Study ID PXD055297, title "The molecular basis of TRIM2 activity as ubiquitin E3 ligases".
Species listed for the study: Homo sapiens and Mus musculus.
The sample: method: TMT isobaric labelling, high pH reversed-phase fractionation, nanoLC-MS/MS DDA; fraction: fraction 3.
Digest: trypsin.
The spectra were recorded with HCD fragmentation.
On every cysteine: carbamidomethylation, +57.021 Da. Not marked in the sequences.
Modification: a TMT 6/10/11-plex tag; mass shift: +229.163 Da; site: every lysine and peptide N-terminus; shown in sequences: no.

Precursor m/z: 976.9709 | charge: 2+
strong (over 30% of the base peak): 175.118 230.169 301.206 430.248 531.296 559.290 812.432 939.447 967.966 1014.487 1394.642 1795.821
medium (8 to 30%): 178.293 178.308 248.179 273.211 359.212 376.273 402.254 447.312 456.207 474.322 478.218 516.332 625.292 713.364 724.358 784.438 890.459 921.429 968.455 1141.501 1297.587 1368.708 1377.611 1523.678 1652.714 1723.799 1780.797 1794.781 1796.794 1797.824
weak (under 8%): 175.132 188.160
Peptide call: AEEPGVSDQSVFSSER
Probability: 0.99
Runners-up: n/a
Monoisotopic mass: 1951.9326 Da
Cleavages seen: 11 of 15
Fragment assignments:
175.118  y1+
478.218  y4+
625.292  y5+
724.358  y6+
939.447  y8+
1141.501  y10+
1297.587  y12+
1394.642  y13+
1523.678  y14+
1652.714  y15+
301.206  b1+
430.248  b2+
559.290  b3+
713.364  b5+
812.432  b6+
1014.487  b8+
921.429  y8-H2O+
1377.611  y13-NH3+
273.211  a1+
402.254  a2+
531.296  a3+
784.438  a6+
967.966  parent-H2O++
968.455  parent-NH3++
456.207  int. PGVSD
230.169  intact tag